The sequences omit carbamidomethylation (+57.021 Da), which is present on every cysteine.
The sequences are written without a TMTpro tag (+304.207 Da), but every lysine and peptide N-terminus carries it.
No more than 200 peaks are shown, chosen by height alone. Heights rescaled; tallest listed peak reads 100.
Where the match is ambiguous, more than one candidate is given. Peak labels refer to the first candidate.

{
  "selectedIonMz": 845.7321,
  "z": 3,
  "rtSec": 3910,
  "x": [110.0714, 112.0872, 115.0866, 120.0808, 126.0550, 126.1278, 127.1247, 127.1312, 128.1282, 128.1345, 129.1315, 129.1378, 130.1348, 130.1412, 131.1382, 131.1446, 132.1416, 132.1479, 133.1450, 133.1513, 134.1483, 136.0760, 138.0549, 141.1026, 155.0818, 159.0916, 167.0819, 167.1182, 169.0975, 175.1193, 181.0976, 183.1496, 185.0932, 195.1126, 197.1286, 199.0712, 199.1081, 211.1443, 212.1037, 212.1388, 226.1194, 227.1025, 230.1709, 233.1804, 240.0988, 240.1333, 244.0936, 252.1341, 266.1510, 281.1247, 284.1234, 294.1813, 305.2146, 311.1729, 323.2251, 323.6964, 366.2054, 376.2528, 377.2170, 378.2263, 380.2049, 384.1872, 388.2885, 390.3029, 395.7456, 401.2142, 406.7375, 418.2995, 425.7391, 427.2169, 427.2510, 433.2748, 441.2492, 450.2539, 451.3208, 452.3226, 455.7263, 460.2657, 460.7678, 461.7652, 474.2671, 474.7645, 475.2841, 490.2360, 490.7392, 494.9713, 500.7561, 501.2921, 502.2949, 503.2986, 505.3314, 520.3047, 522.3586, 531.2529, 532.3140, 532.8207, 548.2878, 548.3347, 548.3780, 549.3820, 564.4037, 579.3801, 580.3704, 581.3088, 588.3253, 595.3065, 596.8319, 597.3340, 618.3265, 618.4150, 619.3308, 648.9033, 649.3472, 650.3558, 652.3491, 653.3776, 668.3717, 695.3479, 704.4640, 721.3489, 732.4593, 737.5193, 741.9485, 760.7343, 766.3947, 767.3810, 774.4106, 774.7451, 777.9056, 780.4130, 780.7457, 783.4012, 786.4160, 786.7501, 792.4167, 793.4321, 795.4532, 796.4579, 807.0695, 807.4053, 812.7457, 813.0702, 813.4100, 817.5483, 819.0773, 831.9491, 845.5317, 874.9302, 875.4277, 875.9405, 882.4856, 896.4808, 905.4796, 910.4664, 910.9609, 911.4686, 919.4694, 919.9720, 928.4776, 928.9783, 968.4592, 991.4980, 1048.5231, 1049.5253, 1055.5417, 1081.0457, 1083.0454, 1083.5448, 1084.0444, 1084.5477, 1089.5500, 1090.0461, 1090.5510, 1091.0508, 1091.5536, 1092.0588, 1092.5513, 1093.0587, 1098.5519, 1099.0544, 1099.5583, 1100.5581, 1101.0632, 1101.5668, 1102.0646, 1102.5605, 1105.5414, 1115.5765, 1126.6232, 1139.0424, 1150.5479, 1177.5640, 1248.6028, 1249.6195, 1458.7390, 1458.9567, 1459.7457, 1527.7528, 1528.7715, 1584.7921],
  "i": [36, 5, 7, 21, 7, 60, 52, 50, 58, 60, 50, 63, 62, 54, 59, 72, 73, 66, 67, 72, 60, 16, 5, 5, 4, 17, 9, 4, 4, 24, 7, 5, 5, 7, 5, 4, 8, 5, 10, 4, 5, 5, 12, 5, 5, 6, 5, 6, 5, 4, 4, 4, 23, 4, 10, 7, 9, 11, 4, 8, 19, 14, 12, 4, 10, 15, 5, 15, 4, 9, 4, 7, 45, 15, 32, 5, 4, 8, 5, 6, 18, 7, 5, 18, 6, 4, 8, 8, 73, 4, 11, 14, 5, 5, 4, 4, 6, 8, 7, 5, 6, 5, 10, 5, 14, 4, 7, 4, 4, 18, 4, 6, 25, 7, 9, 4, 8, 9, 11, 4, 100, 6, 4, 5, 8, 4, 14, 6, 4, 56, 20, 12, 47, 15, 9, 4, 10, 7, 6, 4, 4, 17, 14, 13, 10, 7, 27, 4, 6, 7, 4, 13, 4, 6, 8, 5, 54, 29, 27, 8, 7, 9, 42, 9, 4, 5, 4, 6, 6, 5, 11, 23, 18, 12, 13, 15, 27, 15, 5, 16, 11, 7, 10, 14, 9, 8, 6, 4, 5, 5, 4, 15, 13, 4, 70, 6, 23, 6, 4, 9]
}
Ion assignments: 112.0872 = imm(R-NH3), 120.0808 = imm(F), 126.1278 = reporter ion, 127.1247 = reporter ion, 127.1312 = reporter ion, 128.1282 = reporter ion, 128.1345 = reporter ion, 129.1315 = reporter ion, 129.1378 = reporter ion, 130.1348 = reporter ion, 130.1412 = reporter ion, 131.1382 = reporter ion, 131.1446 = reporter ion, 132.1416 = reporter ion, 132.1479 = reporter ion, 133.1450 = reporter ion, 133.1513 = reporter ion, 134.1483 = reporter ion, 175.1193 = y1, 284.1234 = int EGP, 305.2146 = tag ion, 376.2528 = b1, 378.2263 = b5-H3PO4++, 384.1872 = y3-NH3, 401.2142 = y3, 406.7375 = b6-H3PO4++, 427.2169 = b5++, 433.2748 = b2, 455.7263 = b6++, 490.2360 = b7-H3PO4++, 490.7392 = b7-H3PO4++ 13C, 502.2949 = b3-H3PO4, 503.2986 = b3-H3PO4 13C, 531.2529 = y4-NH3, 548.2878 = y4, 595.3065 = b9-H3PO4++, 695.3479 = y5, 766.3947 = y6, 813.0702 = precursor-H3PO4+++, 813.4100 = precursor-H3PO4+++ 13C, 919.4694 = y17-H3PO4++, 919.9720 = y17-H3PO4++ 13C, 968.4592 = y17++, 991.4980 = y8, 1048.5231 = y9, 1049.5253 = y9 13C, 1177.5640 = y10, 1248.6028 = y11, 1458.7390 = y13, 1459.7457 = y13 13C, 1527.7528 = y14-H3PO4, 1584.7921 = y15-H3PO4
Match: AGS[+79.9663]PRGS[+79.9663]PLAEGPQAFFPER (confidence 99%)
Modifications: phosphorylation on S3 and phosphorylation on S7 | Error: +2.5 ppm | Share of listed intensity explained: 52% | Cleavages seen: 15 of 19 | Taxon: Homo sapiens | Measured neutral mass: 2534.174 Da

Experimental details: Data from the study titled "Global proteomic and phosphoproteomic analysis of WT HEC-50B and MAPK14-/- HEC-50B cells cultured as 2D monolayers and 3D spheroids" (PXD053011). The sample was prepared from Homo sapiens. The sample: strain: HEC-50B; material: cells; time: 12 days culture; extract: phosphopeptides (Fe-NTA enrichment); mixed conditions: wild type and MAPK14 knockout, 2D monolayer and 3D spheroid; fraction: 3. The protease here was trypsin. The mass spectrometer used was Orbitrap Exploris 480, with HCD as the fragmentation method.